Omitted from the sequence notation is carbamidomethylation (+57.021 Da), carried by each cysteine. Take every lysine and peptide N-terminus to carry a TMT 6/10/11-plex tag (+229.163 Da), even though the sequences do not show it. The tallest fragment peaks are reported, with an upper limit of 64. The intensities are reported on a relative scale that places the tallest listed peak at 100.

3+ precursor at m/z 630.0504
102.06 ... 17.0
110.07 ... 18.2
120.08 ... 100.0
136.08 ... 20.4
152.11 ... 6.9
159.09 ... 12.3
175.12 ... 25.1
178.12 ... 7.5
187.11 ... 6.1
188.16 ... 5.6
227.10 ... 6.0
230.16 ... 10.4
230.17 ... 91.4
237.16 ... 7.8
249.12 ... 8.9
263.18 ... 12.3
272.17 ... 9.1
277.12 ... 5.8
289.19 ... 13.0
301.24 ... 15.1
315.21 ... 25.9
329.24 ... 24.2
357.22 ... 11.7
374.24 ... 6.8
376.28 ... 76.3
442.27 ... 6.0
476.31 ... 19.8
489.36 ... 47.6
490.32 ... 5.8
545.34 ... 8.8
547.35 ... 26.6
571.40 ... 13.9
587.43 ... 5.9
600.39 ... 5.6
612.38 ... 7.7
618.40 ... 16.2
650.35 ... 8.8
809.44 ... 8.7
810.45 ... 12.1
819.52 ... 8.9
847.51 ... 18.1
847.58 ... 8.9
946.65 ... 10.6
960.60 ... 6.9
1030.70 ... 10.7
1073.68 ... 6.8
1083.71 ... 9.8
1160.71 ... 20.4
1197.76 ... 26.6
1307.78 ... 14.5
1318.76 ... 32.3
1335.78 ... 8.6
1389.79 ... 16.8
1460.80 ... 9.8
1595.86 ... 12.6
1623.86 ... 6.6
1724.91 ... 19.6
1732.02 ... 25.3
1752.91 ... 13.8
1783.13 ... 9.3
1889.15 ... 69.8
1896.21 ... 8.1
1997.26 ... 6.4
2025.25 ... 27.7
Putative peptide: KMELLEDALVLR (prob. 0.90)
PTMs: only the fixed ones | Elemental formula: C79[13C]8H152N18[15N]2O23S | Error: +1.3 ppm | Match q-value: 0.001 | Protein: Synaptosomal-associated protein 47 (SNAP47, Q5SQN1) | Residues: 346-357 | Taxon: Homo sapiens | Observed mass: 1887.129 Da
Fragment annotation: 175.12 [y1], 571.40 [y5], 587.43 [b1], 847.51 [b3], 960.60 [b4], 1073.68 [b5], 819.52 [a3], 102.06 [imm E], 230.17 [intact tag]

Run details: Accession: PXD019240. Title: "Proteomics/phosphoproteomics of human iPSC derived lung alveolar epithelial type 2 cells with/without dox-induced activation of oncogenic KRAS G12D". This one is from Homo sapiens. Digested with trypsin. Spectrometer: Q Exactive HF-X. Where isotope peaks gave a fragment's charge, it was converted to its singly charged m/z.